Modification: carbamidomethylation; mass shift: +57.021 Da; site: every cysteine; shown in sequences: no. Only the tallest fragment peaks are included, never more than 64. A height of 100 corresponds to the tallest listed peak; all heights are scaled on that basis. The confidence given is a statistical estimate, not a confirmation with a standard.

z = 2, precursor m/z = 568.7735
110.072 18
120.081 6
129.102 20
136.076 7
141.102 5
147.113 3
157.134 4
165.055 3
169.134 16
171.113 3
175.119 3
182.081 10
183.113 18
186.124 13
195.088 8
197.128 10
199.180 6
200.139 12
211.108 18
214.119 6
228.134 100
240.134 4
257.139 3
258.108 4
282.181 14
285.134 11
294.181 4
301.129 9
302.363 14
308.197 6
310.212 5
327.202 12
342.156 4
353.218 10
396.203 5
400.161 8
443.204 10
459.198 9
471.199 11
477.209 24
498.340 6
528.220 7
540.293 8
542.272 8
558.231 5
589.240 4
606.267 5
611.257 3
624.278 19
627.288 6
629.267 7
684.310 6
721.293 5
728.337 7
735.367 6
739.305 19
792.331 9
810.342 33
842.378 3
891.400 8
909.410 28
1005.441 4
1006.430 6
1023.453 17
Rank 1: INVADFHGTY (0.99)
Calculated mass: 1135.5298 Da | Mass error: +2.3 ppm | Intensity explained: 65% | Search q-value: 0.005 | Observed mass: 1135.532 Da
Ions assigned: Imm-H (110.07), Imm-F (120.08), Imm-Y (136.08), int(VA) (171.11), y1 (182.08), int(NV-CO) (186.12), int(HG) (195.09), a2 (200.14), b2-NH3 (211.11), int(NV) (214.12), b2 (228.13), int(FH-CO) (257.14), int(FH) (285.13), b3 (327.20), int(FHG) (342.16), int(DFH) (400.16), int(FHGT) (443.20), y4-H2O (459.20), int(ADFH) (471.20), y4 (477.21), y5-H2O (606.27), y5 (624.28), y6-H2O (721.29), y6 (739.31), y7-H2O (792.33), y7 (810.34), y8-H2O (891.40), y8 (909.41), y9-H2O (1005.44), y9-NH3 (1006.43), y9 (1023.45)

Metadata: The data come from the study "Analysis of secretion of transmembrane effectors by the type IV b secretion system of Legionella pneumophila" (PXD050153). Sample from Legionella pneumophila. The digest was prepared with trypsin. The instrument was Q Exactive, and the fragmentation method was HCD.